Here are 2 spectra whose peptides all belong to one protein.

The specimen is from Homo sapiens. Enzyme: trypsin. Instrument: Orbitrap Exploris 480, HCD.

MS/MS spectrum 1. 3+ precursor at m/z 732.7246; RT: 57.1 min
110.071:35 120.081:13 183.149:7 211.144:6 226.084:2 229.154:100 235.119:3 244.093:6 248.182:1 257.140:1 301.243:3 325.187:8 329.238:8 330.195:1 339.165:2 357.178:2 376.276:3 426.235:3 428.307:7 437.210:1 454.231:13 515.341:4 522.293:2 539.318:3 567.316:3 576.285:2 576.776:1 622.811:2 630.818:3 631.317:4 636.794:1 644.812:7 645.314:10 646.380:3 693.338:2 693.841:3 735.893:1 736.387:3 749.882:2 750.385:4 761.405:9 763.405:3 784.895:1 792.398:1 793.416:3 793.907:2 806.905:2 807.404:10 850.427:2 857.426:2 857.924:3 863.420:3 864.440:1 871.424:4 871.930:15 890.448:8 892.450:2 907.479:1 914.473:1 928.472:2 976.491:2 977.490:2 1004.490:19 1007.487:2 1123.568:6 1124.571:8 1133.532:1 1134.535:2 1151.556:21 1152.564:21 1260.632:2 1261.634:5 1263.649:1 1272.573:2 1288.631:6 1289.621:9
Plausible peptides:
#1 (tmt)-VVSMDENFHPLNELIPL | 0.99
Interpreted peaks:
m/z 229.154: y2
m/z 329.238: b1
m/z 428.307: b2
m/z 515.341: b3
m/z 646.380: b4
m/z 761.405: b5
m/z 890.448: b6
m/z 1004.490: b7
m/z 1151.556: b8
m/z 1288.631: b9
m/z 644.812: b9(2+)
m/z 693.338: b10(2+)
m/z 749.882: b11(2+)
m/z 806.905: b12(2+)
m/z 871.424: b13(2+)
m/z 211.144: y2-H2O
m/z 1134.535: b8-NH3
m/z 301.243: a1
m/z 976.491: a7
m/z 1123.568: a8
m/z 226.084: int. EN-H2O
m/z 235.119: int. HP
m/z 244.093: int. EN
m/z 325.187: int. PLN
m/z 339.165: int. LNE-H2O
m/z 357.178: int. LNE
m/z 454.231: int. PLNE
m/z 567.316: int. PLNEL
m/z 110.071: immonium H
m/z 120.081: immonium F
m/z 645.314: b9(2+) iso1
m/z 1124.571: a8 iso1
m/z 1152.564: b8 iso1

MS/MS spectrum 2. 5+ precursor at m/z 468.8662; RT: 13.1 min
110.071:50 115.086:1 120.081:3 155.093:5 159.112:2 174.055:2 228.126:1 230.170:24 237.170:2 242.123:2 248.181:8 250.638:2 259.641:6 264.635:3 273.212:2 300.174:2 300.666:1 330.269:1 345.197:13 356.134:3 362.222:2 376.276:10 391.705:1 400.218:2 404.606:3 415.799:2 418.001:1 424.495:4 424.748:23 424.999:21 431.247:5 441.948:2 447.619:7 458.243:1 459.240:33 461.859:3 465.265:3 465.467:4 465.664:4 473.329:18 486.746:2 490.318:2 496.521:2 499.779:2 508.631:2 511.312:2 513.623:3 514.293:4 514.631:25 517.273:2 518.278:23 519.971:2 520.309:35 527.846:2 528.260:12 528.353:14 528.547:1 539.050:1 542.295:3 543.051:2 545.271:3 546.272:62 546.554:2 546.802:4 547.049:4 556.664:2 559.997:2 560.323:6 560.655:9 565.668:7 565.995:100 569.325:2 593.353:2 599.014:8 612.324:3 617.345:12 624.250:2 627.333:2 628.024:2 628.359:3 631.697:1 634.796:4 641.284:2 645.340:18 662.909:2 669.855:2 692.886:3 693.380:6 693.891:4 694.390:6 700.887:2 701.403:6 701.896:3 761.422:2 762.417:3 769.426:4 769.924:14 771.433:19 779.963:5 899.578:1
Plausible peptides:
#1 (tmt)-DNSVHW(diox)ERPQK(tmt)PK(tmt) | 0.85
#2 none of these | 0.15
Interpreted peaks:
m/z 376.276: y1
m/z 473.329: y2
m/z 237.170: y2(2+)
m/z 415.799: y3(2+)
m/z 528.353: y5(2+)
m/z 404.606: y6(3+)
m/z 447.619: y7(3+)
m/z 779.963: y8(2+)
m/z 520.309: y8(3+)
m/z 565.995: y9(3+)
m/z 599.014: y10(3+)
m/z 628.024: y11(3+)
m/z 345.197: b1
m/z 459.240: b2
m/z 546.272: b3
m/z 645.340: b4
m/z 391.705: b5(2+)
m/z 528.260: b3-H2O
m/z 627.333: b4-H2O
m/z 634.796: b8-NH3(2+)
m/z 431.247: a2
m/z 518.278: a3
m/z 617.345: a4
m/z 465.265: prec-H2O(5+)
m/z 356.134: int. HW(diox)
m/z 641.284: int. HW(diox)ER
m/z 110.071: immonium H
m/z 230.170: intact tag
m/z 465.467: prec-H2O(5+) iso1
m/z 465.664: prec-H2O(5+) iso2
m/z 628.359: y11(3+) iso1

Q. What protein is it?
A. Alpha-2-macroglobulin (A2M, P01023).

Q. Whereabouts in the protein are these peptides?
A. VVSMDENFHPLNELIPL (148-164), DNSVHWERPQKPK (1178-1190).

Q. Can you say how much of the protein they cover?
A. Coverage 2% (30/1474 residues).